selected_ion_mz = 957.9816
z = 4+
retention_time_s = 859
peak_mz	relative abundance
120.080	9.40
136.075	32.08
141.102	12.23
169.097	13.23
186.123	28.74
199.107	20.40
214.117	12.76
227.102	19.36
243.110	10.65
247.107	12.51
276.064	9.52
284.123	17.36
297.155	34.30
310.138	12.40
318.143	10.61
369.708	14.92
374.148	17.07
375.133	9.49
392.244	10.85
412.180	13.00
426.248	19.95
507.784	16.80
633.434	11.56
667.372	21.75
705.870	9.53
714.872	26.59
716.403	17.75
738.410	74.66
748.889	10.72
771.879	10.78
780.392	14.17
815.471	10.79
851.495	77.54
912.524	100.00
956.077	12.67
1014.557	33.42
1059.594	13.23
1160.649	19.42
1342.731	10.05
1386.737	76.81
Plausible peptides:
  [TMTpro]-SFQALYTANQMVNVC[Carbamidomethyl]DPAQPETFPVAQALASR - 0.90
Modified residues: a TMTpro tag on the N-terminus and carbamidomethylation on C15; Calculated mass: 3827.8936 Da; Precursor mass error: +1.0 ppm; Bond coverage: 11 of 31; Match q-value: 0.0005; Species: Homo sapiens; Neutral mass: 3827.897 Da; Residues whose order the peaks leave open: F2-Q3, T7-Q19, P20-E21, A26-R32
Fragment annotation:
716.403: y7
815.471: y8
912.524: y9
1059.594: y10
1160.649: y11
1386.737: y13
392.244: b1
667.372: b3
738.410: b4
851.495: b5
1014.557: b6
748.889: y14-18^2
141.102: int PA-28
169.097: int PA
186.123: int VN-28
199.107: int PE-28
214.117: int VN
227.102: int PE
243.110: int NQ
276.064: int C[Carbamidomethyl]D
284.123: int DPA
297.155: int PAQ
374.148: int NQM
375.133: int VC[Carbamidomethyl]D
412.180: int DPAQ
120.080: imm. F
136.075: imm. Y

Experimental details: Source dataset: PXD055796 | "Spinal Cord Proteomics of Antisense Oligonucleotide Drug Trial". The biological material was derived from Homo sapiens. Sample conditions: run type: fraction series; material: spinal cord tissue; extract: high-pH reversed-phase peptide fraction; fraction: 06. Digest: trypsin. The spectra come from Orbitrap Astral, and fragmentation was by HCD.